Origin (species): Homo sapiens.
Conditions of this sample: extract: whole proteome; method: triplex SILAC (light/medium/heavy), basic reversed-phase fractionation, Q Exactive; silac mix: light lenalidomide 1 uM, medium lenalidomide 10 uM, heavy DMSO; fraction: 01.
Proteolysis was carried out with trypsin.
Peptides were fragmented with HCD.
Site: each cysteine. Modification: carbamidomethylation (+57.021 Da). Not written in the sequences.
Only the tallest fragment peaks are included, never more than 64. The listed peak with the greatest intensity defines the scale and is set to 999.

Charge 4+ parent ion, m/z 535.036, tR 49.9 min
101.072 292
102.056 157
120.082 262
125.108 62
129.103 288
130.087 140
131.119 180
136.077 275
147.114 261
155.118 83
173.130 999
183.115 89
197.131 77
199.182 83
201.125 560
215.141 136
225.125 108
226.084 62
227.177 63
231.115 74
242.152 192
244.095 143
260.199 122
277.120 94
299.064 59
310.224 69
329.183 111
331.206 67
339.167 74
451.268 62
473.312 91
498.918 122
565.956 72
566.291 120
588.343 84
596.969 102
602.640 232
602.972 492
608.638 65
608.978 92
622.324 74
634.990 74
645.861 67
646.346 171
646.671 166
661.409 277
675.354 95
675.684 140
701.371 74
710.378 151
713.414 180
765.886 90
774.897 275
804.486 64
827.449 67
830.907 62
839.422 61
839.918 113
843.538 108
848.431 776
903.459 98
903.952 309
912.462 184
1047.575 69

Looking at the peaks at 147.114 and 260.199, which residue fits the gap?
Subtraction gives 113.085, which matches the residue mass of leucine or isoleucine (L/I) (113.084).

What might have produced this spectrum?
LSLQFEEDKENSSKEILK
Confidence in the match: 99%

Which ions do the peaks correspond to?
101.072 Q immonium, 102.056 E immonium, 120.082 F immonium, 129.103 y1-H2O, 130.087 y1-NH3, 147.114 y1, 173.130 a2, 183.115 b2-H2O, 199.182 int(IL-CO), 201.125 b2, 226.084 int(EN-H2O), 227.177 int(IL), 242.152 int(LQ), 244.095 int(EN), 260.199 y2, 277.120 int(FE), 329.183 int(SLQ), 565.956 y14+++, 566.291 y14+++ 13C, 588.343 y10++, 608.638 y15+++, 608.978 y15+++ 13C, 675.354 y17+++, 675.684 y17+++ 13C, 701.371 y12-H2O++, 710.378 y12++, 765.886 y13-H2O++, 774.897 y13++, 804.486 y7, 839.422 y14-H2O++, 839.918 y14-NH3++, 848.431 y14++, 903.459 y15-H2O++, 903.952 y15-NH3++, 912.462 y15++, 1047.575 y9

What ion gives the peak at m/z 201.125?
That's b2 at m/z 201.125, in other words the first 2 residues (LS), charge 1+.

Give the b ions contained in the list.
b2.